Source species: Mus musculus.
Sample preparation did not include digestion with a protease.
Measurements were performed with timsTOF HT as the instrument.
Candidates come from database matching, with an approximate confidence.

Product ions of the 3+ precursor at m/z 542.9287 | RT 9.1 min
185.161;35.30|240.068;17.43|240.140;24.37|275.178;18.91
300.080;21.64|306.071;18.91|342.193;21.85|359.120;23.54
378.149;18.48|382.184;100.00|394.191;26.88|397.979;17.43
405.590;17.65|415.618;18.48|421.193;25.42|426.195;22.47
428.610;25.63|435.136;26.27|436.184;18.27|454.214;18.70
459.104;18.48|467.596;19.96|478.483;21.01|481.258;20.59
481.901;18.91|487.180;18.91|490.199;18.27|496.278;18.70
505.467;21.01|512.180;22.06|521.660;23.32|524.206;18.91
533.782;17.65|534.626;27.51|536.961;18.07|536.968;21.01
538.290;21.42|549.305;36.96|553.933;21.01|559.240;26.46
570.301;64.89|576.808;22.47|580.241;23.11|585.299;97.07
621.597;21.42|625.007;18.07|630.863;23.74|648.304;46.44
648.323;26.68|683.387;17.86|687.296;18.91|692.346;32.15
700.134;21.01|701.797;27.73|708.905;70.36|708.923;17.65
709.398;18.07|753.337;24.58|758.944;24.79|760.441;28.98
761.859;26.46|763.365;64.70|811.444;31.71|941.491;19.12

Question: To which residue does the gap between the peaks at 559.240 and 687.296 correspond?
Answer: Gap 128.056: glutamine (Q), residue mass 128.059.

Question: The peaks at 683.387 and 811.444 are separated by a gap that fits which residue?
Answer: Measured gap 128.057 versus residue mass 128.059: a match to glutamine (Q).

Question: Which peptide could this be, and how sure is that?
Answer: NEDVTQEQLGGAKTH - near certain, 99%

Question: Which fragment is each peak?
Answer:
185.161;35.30 unassigned|240.068;17.43 unassigned|240.140;24.37 unassigned|275.178;18.91 unassigned
300.080;21.64 unassigned|306.071;18.91 unassigned|342.193;21.85 y7^2|359.120;23.54 b3
378.149;18.48 unassigned|382.184;100.00 unassigned|394.191;26.88 unassigned|397.979;17.43 unassigned
405.590;17.65 unassigned|415.618;18.48 unassigned|421.193;25.42 unassigned|426.195;22.47 unassigned
428.610;25.63 unassigned|435.136;26.27 unassigned|436.184;18.27 unassigned|454.214;18.70 unassigned
459.104;18.48 unassigned|467.596;19.96 unassigned|478.483;21.01 unassigned|481.258;20.59 unassigned
481.901;18.91 unassigned|487.180;18.91 unassigned|490.199;18.27 unassigned|496.278;18.70 unassigned
505.467;21.01 unassigned|512.180;22.06 unassigned|521.660;23.32 unassigned|524.206;18.91 unassigned
533.782;17.65 unassigned|534.626;27.51 unassigned|536.961;18.07 unassigned|536.968;21.01 unassigned
538.290;21.42 unassigned|549.305;36.96 unassigned|553.933;21.01 unassigned|559.240;26.46 b5
570.301;64.89 y6|576.808;22.47 unassigned|580.241;23.11 unassigned|585.299;97.07 y11^2
621.597;21.42 unassigned|625.007;18.07 unassigned|630.863;23.74 unassigned|648.304;46.44 unassigned
648.323;26.68 unassigned|683.387;17.86 y7|687.296;18.91 b6|692.346;32.15 y13^2
700.134;21.01 unassigned|701.797;27.73 unassigned|708.905;70.36 unassigned|708.923;17.65 unassigned
709.398;18.07 unassigned|753.337;24.58 unassigned|758.944;24.79 unassigned|760.441;28.98 unassigned
761.859;26.46 unassigned|763.365;64.70 unassigned|811.444;31.71 y8|941.491;19.12 unassigned

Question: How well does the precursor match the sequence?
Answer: We calculate m/z 542.9288, so the error is -0.2 ppm.